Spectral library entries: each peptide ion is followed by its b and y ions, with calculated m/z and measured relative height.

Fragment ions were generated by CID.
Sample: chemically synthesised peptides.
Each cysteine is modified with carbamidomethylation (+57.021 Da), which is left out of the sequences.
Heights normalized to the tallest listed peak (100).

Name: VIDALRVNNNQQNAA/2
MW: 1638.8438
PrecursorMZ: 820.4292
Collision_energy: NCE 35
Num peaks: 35
275.135 1 y3
328.187 1 b3
399.224 1 b4
403.194 3 y4
441.264 1 b8^2
498.285 1 b9^2
512.308 2 b5
531.252 3 y5
555.307 1 b10^2
564.779 1 y10^2
619.336 1 b11^2
621.321 1 y11^2
645.295 5 y6
656.839 2 y12^2
668.409 11 b6
683.365 7 b12^2
714.353 4 y13^2
740.387 22 b13^2
759.338 12 y7
767.477 61 b7
770.895 1 y14^2
775.905 100 b14^2
873.381 9 y8
881.520 11 b8
972.449 7 y9
995.563 11 b9
1109.606 7 b10
1128.550 5 y10
1237.665 10 b11
1241.635 1 y11
1312.672 1 y12
1365.723 7 b12
1427.699 1 y13
1479.766 1 b13
1550.803 1 b14

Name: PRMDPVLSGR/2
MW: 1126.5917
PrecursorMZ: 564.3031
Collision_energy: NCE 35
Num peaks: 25
175.119 1 y1
232.140 1 y2
254.161 4 b2
266.166 1 y5^2
299.144 1 b5^2
314.692 1 y6^2
319.172 1 y3
372.206 1 y7^2
385.202 1 b3
405.221 1 b7^2
432.257 1 y4
448.737 1 b8^2
477.247 1 b9^2
500.229 84 b4
515.777 2 y9^2
531.325 1 y5
597.281 1 b5
628.378 100 y6
696.350 3 b6
743.405 3 y7
809.434 4 b7
874.445 7 y8
896.466 1 b8
953.487 3 b9
1030.546 1 y9

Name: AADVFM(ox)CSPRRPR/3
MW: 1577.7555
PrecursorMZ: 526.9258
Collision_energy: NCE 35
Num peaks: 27
175.119 1 y1
214.640 1 y3^2
258.108 16 b3
272.172 2 y2
341.217 2 y5^2
357.177 5 b4
384.733 2 y6^2
428.273 1 y3
464.748 8 y7^2
504.245 7 b5
538.266 8 y8^2
576.252 1 b10^2
584.374 1 y4
611.800 89 y9^2
651.281 2 b6
661.334 27 y10^2
681.427 2 y5
702.829 2 b12^2
718.848 100 y11^2
754.366 11 y12^2
768.459 1 y6
811.311 1 b7
898.343 1 b8
995.396 1 b9
1075.525 1 y8
1151.497 1 b10
1321.662 1 y10

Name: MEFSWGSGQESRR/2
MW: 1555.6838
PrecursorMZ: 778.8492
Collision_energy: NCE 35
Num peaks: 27
261.090 6 b2
331.220 2 y2
408.159 4 b3
410.207 2 y7^2
418.252 14 y3
438.718 3 y8^2
495.191 3 b4
531.757 6 y9^2
547.295 2 y4
575.273 8 y10^2
648.808 100 y11^2
675.353 2 y5
681.270 4 b5
691.793 3 b12^2
713.329 7 y12^2
732.375 6 y6
738.292 8 b6
819.407 2 y7
825.324 2 b7
876.428 4 y8
882.345 1 b8
1010.404 7 b9
1062.508 3 y9
1139.446 3 b10
1149.540 2 y10
1296.608 2 y11
1382.579 8 b12

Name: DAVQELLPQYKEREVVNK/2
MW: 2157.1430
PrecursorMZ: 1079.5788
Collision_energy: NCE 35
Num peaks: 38
360.224 1 y3
414.198 1 b4
459.293 2 y4
543.241 7 b5
588.335 1 y5
643.343 1 b11^2
656.325 13 b6
695.378 4 y11^2
744.436 8 y6
751.920 4 y12^2
769.409 9 b7
785.915 1 b13^2
808.462 5 y13^2
850.436 3 b14^2
866.462 1 b8
873.479 7 y7
899.970 5 b15^2
937.013 7 y15^2
949.505 9 b16^2
986.547 5 y16^2
994.520 1 b9
1001.574 6 y8
1006.526 28 b17^2
1022.065 28 y17^2
1157.584 2 b10
1164.637 5 y9
1285.679 1 b11
1292.696 2 y10
1389.749 100 y11
1414.721 5 b12
1502.833 16 y12
1570.822 2 b13
1615.917 5 y13
1699.865 3 b14
1744.959 3 y14
1798.933 5 b15
1873.018 1 y15
1898.002 4 b16

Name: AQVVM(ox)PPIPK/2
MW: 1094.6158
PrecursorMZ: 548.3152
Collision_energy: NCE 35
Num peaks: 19
200.103 48 b2
244.166 27 y2
276.181 1 y5^2
299.171 38 b3
349.699 1 y6^2
357.250 1 y3
398.240 13 b4
399.233 4 y7^2
448.767 12 y8^2
454.302 3 y4
512.797 9 y9^2
551.355 1 y5
642.328 2 b6
698.391 34 y6
739.381 1 b7
797.459 88 y7
852.465 36 b8
896.527 100 y8
949.518 2 b9

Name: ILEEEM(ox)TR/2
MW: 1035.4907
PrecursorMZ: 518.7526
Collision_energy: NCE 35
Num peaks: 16
175.119 1 y1
227.175 32 b2
276.167 5 y2
276.626 5 y4^2
356.218 9 b3
405.669 7 y6^2
423.202 6 y3
462.211 15 y7^2
485.261 6 b4
552.245 15 y4
614.303 2 b5
681.287 35 y5
761.339 2 b6
810.330 100 y6
862.386 2 b7
923.414 11 y7